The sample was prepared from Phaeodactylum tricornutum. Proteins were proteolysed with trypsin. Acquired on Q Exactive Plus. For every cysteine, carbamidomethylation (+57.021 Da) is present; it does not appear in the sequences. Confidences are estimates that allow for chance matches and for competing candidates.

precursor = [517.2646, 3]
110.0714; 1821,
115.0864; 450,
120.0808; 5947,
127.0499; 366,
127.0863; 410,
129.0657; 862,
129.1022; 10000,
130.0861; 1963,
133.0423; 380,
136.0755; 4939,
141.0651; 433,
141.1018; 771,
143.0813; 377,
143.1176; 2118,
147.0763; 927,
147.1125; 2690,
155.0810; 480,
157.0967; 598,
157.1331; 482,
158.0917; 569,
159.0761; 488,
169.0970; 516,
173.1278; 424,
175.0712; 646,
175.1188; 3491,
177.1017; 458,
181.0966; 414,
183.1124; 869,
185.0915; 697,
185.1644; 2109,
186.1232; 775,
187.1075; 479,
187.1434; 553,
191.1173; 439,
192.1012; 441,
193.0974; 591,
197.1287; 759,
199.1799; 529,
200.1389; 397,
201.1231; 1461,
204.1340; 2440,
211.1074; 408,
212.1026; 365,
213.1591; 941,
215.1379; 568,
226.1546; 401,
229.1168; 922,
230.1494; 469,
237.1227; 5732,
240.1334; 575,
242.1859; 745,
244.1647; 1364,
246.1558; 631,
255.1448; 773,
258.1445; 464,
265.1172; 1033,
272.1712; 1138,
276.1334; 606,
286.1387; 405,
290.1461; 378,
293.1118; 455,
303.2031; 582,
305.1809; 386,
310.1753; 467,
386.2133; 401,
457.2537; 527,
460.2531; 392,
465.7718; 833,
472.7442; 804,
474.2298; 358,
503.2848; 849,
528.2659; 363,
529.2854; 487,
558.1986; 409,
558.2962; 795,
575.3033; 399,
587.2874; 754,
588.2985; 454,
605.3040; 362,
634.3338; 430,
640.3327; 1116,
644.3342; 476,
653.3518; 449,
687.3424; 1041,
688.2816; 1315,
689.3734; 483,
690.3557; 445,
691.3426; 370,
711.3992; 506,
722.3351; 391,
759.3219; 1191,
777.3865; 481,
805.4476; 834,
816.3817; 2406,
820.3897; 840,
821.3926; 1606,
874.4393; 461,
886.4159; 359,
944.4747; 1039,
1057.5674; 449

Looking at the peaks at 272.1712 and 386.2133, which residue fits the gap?
Difference 114.0421, in line with asparagine (N) (residue mass 114.0429).

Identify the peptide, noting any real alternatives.
TYEVLKEETANPR - high, 99%

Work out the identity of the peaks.
mz,ion
175.12,y(1)
272.17,y(2)
386.21,y(3)
457.25,y(4)
558.30,y(5)
687.34,y(6)
816.38,y(7)
944.47,y(8)
472.74,y(8)++
1057.57,y(9)
529.29,y(9)++
265.12,b(2)
158.09,y(1)-NH3
255.14,y(2)-NH3
634.33,y(11)-H2O++
588.30,b(5)-H2O
237.12,a(2)
136.08,Imm-Y

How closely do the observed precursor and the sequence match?
We calculate m/z 517.2667, so the error is -4.1 ppm.

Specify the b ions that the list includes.
b2.

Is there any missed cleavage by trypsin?
1 in total, after K6.

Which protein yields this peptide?
sulfate adenylyltransferase (PHATRDRAFT_42282, B7GA44), residues 237 to 249.